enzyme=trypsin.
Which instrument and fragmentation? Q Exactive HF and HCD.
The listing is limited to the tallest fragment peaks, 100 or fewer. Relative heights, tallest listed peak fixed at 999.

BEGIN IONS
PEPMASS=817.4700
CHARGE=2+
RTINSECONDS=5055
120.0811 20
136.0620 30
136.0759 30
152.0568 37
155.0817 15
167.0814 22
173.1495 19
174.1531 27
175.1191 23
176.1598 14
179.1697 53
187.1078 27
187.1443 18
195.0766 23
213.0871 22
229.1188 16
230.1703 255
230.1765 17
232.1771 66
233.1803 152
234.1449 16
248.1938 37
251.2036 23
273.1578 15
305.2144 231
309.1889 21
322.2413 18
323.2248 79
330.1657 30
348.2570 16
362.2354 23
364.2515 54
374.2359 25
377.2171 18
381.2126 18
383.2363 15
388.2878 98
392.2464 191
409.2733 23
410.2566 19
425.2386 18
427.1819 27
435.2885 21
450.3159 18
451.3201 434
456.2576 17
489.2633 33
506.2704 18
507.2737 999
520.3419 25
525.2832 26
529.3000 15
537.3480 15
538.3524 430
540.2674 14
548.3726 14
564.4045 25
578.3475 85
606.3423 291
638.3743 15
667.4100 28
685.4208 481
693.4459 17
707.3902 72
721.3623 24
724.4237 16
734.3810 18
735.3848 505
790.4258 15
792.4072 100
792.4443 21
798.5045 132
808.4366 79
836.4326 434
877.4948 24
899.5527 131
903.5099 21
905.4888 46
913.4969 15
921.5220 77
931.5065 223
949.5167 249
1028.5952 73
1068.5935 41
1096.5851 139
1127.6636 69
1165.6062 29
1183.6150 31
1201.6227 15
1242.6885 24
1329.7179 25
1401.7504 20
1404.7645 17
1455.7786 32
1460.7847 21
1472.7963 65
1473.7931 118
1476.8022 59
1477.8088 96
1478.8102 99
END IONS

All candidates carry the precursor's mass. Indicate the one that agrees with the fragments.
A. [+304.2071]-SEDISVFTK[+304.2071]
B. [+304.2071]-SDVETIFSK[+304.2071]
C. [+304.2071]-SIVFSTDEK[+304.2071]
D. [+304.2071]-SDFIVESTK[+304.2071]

The peptide is [+304.2071]-SDVETIFSK[+304.2071] (B). Matched b and y ions per candidate: 6 for A, 16 for B, 4 for C and 6 for D.

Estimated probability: 0.99
Marked peaks:
ion	m/z
imm. F	120.0811
int. VE	229.1188
cleaved tag	305.2144
int. VET	330.1657
a(1)+	364.2515
b(1)+	392.2464
y(1)+	451.3201
b(2)-H2O+	489.2633
b(2)+	507.2737
y(2)-H2O+	520.3419
y(2)+	538.3524
a(3)+	578.3475
b(3)+	606.3423
y(3)-H2O+	667.4100
y(3)+	685.4208
a(4)+	707.3902
b(4)+	735.3848
y(4)+	798.5045
a(5)+	808.4366
b(5)+	836.4326
y(5)+	899.5527
a(6)+	921.5220
b(6)-H2O+	931.5065
b(6)+	949.5167
y(6)+	1028.5952
a(7)+	1068.5935
b(7)+	1096.5851
y(7)+	1127.6636
b(8)-H2O+	1165.6062
b(8)+	1183.6150
y(8)+	1242.6885